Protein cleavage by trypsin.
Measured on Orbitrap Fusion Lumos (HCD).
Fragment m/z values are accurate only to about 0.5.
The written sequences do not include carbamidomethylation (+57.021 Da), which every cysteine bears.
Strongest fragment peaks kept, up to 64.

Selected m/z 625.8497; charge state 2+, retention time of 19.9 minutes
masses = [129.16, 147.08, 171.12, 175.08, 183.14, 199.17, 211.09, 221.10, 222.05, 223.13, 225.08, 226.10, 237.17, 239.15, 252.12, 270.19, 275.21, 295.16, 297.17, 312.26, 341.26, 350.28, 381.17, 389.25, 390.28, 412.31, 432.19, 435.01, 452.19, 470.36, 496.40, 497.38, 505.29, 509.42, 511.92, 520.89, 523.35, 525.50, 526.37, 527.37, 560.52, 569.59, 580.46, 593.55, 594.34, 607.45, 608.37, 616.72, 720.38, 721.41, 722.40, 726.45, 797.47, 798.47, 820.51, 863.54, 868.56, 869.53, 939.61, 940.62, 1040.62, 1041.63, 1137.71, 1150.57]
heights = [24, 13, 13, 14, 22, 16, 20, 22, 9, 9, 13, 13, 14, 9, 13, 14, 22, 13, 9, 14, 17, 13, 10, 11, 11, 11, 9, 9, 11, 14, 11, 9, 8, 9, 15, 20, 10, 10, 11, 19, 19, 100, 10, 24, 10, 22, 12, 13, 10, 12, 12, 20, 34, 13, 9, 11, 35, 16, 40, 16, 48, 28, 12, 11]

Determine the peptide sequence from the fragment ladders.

The precursor m/z of 625.8497 at charge 2+ translates to a neutral mass of 1249.685 Da.

With water plus a proton (19.018) as the starting point, the y ladder from the C-terminus reads:
y1 147.08: +128.06 = K/Q
y2 275.21: +128.13 = K/Q
y3 390.28: +115.07 = D
y4 527.37: +137.09 = H
y6 726.45: +199.08 = maybe A + K/Q; order not shown
y7 797.47: +71.02 = A
y8 868.56: +71.09 = A
y9 939.61: +71.05 = A
y10 1040.62: +101.01 = T
y11 1137.71: +97.09 = P
From the last y ion up to MH+: 112.98 = L/I

b ions read from the N-terminal end; the starting point is a proton (1.007):
b2 211.09: +210.08 = maybe L/I + P; order not shown
b3 312.26: +101.17 = T
b? 525.50: +213.24 = maybe G + R, or N + V; order not shown

Putting the steps together: LPTAAA<gap 199.08>HD(K/Q)(K/Q). This is not a full sequence. L is written for L/I.

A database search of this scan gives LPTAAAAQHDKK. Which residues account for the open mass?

AQ weighs 199.096, for the gap of 199.08.
Peptide mass: 1249.678 Da (calculated).

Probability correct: 99%
Fragment assignments: y1-H2O at 129.16, y1 at 147.08, a2 at 183.14, b2 at 211.09, y2 at 275.21, b3 at 312.26, y3 at 390.28, y8^2+ at 435.01, y9^2+ at 470.36, y10^2+ at 520.89, b6 at 525.50, y4 at 527.37, y11^2+ at 569.59, y6 at 726.45, y7 at 797.47, y7 isotope at 798.47, y8 at 868.56, y8 isotope at 869.53, y9 at 939.61, y9 isotope at 940.62, y10 at 1040.62, y10 isotope at 1041.63, y11 at 1137.71